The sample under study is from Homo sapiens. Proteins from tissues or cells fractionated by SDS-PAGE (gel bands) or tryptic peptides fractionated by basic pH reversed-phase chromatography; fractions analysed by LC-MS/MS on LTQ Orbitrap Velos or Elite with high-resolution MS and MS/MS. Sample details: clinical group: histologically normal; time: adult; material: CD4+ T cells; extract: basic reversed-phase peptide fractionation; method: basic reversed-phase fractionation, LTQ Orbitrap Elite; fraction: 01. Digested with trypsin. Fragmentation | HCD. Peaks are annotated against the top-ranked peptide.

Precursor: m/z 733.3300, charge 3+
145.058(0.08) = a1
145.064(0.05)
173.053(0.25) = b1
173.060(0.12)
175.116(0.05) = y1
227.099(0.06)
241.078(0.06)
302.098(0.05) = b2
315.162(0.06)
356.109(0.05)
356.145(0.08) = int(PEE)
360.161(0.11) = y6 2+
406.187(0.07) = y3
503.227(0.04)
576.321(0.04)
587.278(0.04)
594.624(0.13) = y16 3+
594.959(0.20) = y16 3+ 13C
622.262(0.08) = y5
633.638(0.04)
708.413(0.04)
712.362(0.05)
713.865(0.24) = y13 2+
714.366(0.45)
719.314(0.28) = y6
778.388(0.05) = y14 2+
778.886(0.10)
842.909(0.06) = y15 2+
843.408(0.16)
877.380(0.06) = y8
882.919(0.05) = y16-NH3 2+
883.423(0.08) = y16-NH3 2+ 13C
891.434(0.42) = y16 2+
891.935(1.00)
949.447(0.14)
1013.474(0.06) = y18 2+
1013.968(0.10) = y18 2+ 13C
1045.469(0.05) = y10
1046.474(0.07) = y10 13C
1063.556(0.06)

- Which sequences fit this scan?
  (carb)-EEDPEEPRKPASAPSEAC(cam)R
Estimated probability: 0.99